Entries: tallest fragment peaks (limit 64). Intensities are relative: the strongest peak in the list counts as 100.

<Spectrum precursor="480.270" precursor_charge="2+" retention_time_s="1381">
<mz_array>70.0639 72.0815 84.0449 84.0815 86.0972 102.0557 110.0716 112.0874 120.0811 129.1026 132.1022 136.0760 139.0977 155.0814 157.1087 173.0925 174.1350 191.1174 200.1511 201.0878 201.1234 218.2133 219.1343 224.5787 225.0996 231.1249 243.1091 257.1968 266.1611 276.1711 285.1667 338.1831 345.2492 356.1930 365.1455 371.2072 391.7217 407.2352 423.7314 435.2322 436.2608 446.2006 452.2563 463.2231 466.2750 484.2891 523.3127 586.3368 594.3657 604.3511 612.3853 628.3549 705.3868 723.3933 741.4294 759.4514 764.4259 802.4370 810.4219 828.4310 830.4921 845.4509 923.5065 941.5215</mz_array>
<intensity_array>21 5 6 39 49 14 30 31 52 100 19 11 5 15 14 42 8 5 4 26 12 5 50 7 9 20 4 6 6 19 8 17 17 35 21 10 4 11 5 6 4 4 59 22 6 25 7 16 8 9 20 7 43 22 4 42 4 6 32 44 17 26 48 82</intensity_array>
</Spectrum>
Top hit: EAFKKHSL
Chance of being right: 99%
PTMs: none | Molecular formula: C44H70N12O12 | Calculated monoisotopic mass: 958.5236 Da | From protein: Coiled-coil domain-containing protein 89 (CCDC89, Q8N998) | Residues: 349-356 | Taxon: Homo sapiens | Observed mass: 958.525 Da | Stretches of unproven order: none
Interpreted peaks:
m/z 84.0449: imm(E-H2O)
m/z 84.0815: imm(K-NH3)
m/z 86.0972: imm(L/I)
m/z 102.0557: a1
m/z 110.0716: imm(H)
m/z 120.0811: imm(F)
m/z 132.1022: y1
m/z 173.0925: a2
m/z 201.0878: b2
m/z 201.1234: y2-H2O
m/z 219.1343: y2
m/z 225.0996: internal HS
m/z 257.1968: internal KK
m/z 266.1611: internal KH
m/z 276.1711: internal FK
m/z 338.1831: y3-H2O
m/z 356.1930: y3
m/z 371.2072: b6^2+
m/z 407.2352: y7-NH3^2+
m/z 466.2750: y4-H2O
m/z 484.2891: y4
m/z 586.3368: b5-H2O
m/z 604.3511: b5
m/z 612.3853: y5
m/z 723.3933: b6-H2O
m/z 759.4514: y6
m/z 810.4219: b7-H2O
m/z 828.4310: b7
m/z 830.4921: y7

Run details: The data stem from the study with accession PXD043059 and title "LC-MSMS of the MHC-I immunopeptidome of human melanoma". Sample species: Homo sapiens. Sample details: extract: MHC class I immunoprecipitated peptides. The workflow contained no protease digestion step. Spectra were acquired on orbitrap.